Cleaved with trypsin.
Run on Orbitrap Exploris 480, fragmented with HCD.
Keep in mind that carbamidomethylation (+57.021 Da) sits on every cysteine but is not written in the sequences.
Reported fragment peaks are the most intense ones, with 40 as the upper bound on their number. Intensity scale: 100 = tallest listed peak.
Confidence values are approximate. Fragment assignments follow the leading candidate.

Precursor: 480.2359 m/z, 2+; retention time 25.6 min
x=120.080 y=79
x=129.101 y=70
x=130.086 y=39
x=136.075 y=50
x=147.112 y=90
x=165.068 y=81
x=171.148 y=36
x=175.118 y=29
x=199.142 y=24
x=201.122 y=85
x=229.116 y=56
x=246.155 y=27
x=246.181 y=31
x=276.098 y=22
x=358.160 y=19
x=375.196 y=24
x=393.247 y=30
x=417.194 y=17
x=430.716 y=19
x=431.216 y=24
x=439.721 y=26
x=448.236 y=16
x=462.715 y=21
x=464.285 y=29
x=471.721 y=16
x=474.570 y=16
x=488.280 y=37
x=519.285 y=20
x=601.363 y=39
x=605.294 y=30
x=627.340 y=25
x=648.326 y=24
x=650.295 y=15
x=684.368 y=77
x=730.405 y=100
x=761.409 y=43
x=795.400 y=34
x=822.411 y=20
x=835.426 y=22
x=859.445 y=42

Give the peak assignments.
147.112 (y1 +K), 246.181 (y2 +V), 393.247 (y3 +F), 464.285 (y4 +A), 627.340 (y5 +Y), 684.368 (y6 +G), 276.098 (b2 +M(+15.99)Q), 129.101 (y1-18), 130.086 (y1-17), 795.400 (y7-17), 448.236 (p-64^2), 471.721 (p-17^2), 120.080 (immonium F), 136.075 (immonium Y)

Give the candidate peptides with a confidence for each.
1. M(+15.99)QGYAFVK	99%

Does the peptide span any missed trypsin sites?
No, none.

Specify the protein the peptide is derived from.
Cytotoxic granule-associated RNA binding protein tiar-1 (tiar-1, Q95QV8), residues 274 to 281.

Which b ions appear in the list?
b2.

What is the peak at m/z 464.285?
m/z: 464.285 | Ion: y4 | Description: the last 4 residues (AFVK), charge 1+